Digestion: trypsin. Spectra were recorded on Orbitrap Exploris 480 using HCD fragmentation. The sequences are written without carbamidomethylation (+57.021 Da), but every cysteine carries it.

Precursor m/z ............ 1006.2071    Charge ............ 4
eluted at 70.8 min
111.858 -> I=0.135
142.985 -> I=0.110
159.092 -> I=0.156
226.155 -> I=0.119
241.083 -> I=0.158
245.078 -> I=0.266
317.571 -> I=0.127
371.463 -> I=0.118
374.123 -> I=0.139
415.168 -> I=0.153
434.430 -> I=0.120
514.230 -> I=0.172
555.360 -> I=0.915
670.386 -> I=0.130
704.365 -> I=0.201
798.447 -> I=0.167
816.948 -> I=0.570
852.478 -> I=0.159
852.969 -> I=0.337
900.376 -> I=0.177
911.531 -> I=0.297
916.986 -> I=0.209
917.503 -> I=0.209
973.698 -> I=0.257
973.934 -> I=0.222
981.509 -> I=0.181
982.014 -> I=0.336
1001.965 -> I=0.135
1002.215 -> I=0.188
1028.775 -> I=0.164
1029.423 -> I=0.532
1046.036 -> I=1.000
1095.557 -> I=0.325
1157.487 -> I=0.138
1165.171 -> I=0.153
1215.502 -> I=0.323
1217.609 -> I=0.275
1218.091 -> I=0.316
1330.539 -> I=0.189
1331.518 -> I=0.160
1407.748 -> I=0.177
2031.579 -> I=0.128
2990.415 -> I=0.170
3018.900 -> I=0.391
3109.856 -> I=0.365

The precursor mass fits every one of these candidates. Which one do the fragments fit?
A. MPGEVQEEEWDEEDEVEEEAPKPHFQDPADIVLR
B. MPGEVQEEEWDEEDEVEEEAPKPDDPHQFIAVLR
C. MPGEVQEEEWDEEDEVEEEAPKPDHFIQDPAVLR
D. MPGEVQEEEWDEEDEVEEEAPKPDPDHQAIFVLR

It's C: MPGEVQEEEWDEEDEVEEEAPKPDHFIQDPAVLR. Matched b and y fragment ions: 15 for A, 15 for B, 19 for C and 15 for D.

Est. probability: 98%
Fragment annotation:
ion	m/z
y5	555.360
y6 +D	670.386
y7 +Q	798.447
y8 +I	911.531
y12	1407.748
y12++	704.365
y14++ +PK	816.948
y15++ +A	852.478
y16++ +E	916.986
y17++ +E	981.509
y18++ +E	1046.036
y19++ +V	1095.557
y21++ +DE	1217.609
b4	415.168
b5 +V	514.230
b8 +QEE	900.376
b9 +E	1029.423
b10 +W	1215.502
b11 +D	1330.539
parent-NH3++++	1001.965
int(PK)	226.155
int(DE)	245.078
Imm-W	159.092
y17++ isotope	982.014
parent-NH3++++ isotope	1002.215